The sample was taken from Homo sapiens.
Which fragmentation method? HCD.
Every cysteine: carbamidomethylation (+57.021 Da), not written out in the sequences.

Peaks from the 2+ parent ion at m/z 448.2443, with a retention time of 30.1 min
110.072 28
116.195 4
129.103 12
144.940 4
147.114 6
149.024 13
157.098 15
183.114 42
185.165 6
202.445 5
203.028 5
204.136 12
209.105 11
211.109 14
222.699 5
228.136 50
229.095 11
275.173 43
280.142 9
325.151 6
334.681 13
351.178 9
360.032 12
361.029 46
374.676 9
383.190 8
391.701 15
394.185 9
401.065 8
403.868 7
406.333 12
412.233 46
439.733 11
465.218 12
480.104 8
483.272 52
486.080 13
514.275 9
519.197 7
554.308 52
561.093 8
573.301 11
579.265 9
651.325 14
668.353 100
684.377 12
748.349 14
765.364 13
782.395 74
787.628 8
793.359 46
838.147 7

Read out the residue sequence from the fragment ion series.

For precursor m/z 448.2443 and charge 2+: neutral mass 894.474 Da.

y ions in order from the C-terminus, measured from water plus a proton (19.018):
y1 147.114: +128.096 = K
y2 204.136: +57.022 = G
y3 275.173: +71.037 = A
y4 412.233: +137.060 = H
y5 483.272: +71.039 = A
y6 554.308: +71.036 = A
y7 668.353: +114.045 = N
y8 782.395: +114.042 = N
Gap between the last y ion and the whole peptide (MH+): 113.09 = L/I

For the matched peptide, LNNAAHAGK, the calculated mass is 894.467 Da. These steps cannot tell L from I.

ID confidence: very strong
What each peak is: y1 147.114, y2 204.136, y3 275.173, y4 412.233, y5 483.272, y6 554.308, y7 668.353, y7^2 334.681, y8 782.395, y8^2 391.701, b2 228.136, y1-18 129.103, y7-17 651.325, y8-17 765.364, y8-17^2 383.190, b2-17 211.109, b3-17 325.151, prec-17^2 439.733, internal AH 209.105, internal NN 229.095, internal AAH 280.142, internal AAHA 351.178, internal NAAH 394.185, Imm-H 110.072